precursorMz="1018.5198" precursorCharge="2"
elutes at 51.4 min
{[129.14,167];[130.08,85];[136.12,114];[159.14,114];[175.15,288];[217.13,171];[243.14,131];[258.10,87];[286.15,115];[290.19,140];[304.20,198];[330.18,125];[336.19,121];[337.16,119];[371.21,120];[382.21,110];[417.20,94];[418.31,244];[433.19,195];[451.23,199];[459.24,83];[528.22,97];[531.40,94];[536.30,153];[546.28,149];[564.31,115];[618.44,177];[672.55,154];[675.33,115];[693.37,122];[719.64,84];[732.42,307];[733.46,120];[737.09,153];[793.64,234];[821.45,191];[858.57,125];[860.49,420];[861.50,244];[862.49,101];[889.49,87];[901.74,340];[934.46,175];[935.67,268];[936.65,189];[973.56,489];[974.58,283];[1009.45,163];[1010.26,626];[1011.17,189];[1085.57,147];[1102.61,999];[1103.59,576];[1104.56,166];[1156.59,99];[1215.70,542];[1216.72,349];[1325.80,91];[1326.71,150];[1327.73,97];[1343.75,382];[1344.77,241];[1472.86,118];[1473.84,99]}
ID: FSSELEQIELQNSIKDR
Posterior probability: 99%
Molecular formula: C87H142N24O32
Monoisotopic mass: 2035.0222 Da
Error: +1.4 ppm
Intensity explained: 72%
Cleavages seen: 14 of 16
Fragment matches:
* 175.15 = y1
* 290.19 = y2
* 418.31 = y3
* 531.40 = y4
* 618.44 = y5
* 732.42 = y6
* 860.49 = y7
* 973.56 = y8
* 1102.61 = y9
* 1215.70 = y10
* 1343.75 = y11
* 672.55 = y11++
* 1472.86 = y12
* 737.09 = y12++
* 793.64 = y13++
* 901.74 = y15++
* 451.23 = b4
* 564.31 = b5
* 693.37 = b6
* 821.45 = b7
* 934.46 = b8
* 1085.57 = y9-NH3
* 1326.71 = y11-NH3
* 217.13 = b2-H2O
* 304.20 = b3-H2O
* 433.19 = b4-H2O
* 546.28 = b5-H2O
* 675.33 = b6-H2O
* 536.30 = a5
* 1009.45 = parent-H2O++
* 733.46 = y6 isotope
* 861.50 = y7 isotope
* 974.58 = y8 isotope
* 1103.59 = y9 isotope
* 1216.72 = y10 isotope
* 1327.73 = y11-NH3 isotope
* 1344.77 = y11 isotope
* 1473.84 = y12 isotope

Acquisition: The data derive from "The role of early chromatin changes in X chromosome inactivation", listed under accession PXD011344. Taxonomy: Mus musculus. The sample: strain: TX1072 female embryonic stem cell line or derived clone; material: embryonic stem cell nuclear extract; extract: anti-FLAG immunoprecipitation, on-bead digest. Proteolytic enzyme: trypsin. Acquisition details: instrument Orbitrap Fusion, fragmentation HCD. Expect fragment mass errors of up to 0.5 m/z.